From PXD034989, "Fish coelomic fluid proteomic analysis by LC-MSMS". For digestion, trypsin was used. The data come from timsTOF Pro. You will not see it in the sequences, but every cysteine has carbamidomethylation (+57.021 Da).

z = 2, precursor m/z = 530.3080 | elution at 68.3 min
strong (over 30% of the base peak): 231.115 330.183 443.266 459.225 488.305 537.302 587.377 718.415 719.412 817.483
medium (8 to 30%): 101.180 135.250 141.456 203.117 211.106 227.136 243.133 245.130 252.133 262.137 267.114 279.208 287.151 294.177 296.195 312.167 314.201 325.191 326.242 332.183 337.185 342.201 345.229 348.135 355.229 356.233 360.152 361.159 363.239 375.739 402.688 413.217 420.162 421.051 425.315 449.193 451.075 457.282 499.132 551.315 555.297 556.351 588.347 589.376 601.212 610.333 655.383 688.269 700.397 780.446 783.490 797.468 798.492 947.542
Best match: LEVMVILDK - 0.99
Modifications: none
Molecular formula: C48H86N10O14S
Calculated mass: 1058.6046 Da
Mass error: -2.9 ppm
Precursor neutral mass: 1058.601 Da
Residues the ladder does not order: L1-E2, D8-K9
Labelled peaks:
ion	m/z
b2	243.133
y2	262.137
internal VIL	326.242
internal VMV	330.183
b3	342.201
internal VMVI	443.266
internal MVIL	457.282
internal EVMV	459.225
y4	488.305
y5	587.377
y6-H2O	700.397
y6	718.415
y7	817.483